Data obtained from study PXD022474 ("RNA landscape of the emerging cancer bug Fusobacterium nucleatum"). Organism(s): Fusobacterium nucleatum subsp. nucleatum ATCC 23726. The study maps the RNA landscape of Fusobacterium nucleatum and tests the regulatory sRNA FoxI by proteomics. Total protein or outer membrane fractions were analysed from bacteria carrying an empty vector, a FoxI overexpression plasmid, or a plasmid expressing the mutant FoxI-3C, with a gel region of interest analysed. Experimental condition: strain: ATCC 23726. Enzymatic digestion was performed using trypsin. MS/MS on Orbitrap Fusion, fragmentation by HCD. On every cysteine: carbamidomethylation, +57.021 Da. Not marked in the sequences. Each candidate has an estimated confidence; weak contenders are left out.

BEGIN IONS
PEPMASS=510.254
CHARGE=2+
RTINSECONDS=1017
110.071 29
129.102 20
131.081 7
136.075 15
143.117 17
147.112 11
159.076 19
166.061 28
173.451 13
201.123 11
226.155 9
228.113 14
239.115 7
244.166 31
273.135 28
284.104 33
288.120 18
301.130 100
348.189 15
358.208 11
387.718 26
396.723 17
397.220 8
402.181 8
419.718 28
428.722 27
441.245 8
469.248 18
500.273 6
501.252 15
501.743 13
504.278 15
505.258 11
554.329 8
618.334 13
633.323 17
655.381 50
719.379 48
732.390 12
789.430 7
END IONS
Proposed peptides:
  TGEVEGVSNK, 99%
Modifications: none
Molecular formula: C41H70N12O18
Theoretical neutral mass: 1018.4931 Da
Matched intensity: 21%
Bonds covered: 6 of 9
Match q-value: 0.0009
Source protein: Efflux ABC transporter, permease protein (HMPREF0397_0849, D5RCB4)
Organism: Fusobacterium nucleatum
Measured neutral mass: 1018.493 Da
Peak annotations:
* 129.10 = y1-H2O
* 131.08 = a2
* 147.11 = y1
* 159.08 = b2
* 288.12 = b3
* 348.19 = y3
* 501.25 = prec-H2O^2+
* 501.74 = prec-NH3^2+
* 504.28 = y5
* 633.32 = y6
* 732.39 = y7